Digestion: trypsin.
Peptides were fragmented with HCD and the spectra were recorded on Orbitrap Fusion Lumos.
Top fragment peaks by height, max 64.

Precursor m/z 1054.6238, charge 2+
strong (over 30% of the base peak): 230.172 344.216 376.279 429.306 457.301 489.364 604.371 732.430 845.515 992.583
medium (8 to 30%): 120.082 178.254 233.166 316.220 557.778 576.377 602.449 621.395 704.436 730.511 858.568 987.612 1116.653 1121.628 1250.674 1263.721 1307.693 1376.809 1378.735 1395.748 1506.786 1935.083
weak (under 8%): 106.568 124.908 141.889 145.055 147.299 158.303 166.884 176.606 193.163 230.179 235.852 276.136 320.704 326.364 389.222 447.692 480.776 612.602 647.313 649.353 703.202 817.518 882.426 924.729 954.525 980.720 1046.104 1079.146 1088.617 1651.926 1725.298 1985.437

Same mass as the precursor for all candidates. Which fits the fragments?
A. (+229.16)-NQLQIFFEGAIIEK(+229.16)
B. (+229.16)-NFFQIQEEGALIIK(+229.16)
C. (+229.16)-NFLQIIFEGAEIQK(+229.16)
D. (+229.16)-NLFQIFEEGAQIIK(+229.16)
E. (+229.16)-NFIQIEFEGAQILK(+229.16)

Answer: D ((+229.16)-NLFQIFEEGAQIIK(+229.16)). Matched b and y fragment ions: 2 for A, 5 for B, 7 for C, 21 for D and 17 for E.

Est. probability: 0.99
Fragment matches: 120.082 is imm F, 230.172 is cleaved tag, 276.136 is internal FQ, 316.220 is a1, 344.216 is b1, 376.279 is y1, 389.222 is internal LFQ, 429.306 is a2, 457.301 is b2, 489.364 is y2, 576.377 is a3, 602.449 is y3, 604.371 is b3, 704.436 is a4, 730.511 is y4, 732.430 is b4, 817.518 is a5, 845.515 is b5, 858.568 is y6, 987.612 is y7, 992.583 is b6, 1046.104 is prec-NH3 2+, 1116.653 is y8, 1121.628 is b7, 1250.674 is b8, 1263.721 is y9, 1307.693 is b9, 1376.809 is y10, 1378.735 is b10, 1506.786 is b11, 1651.926 is y12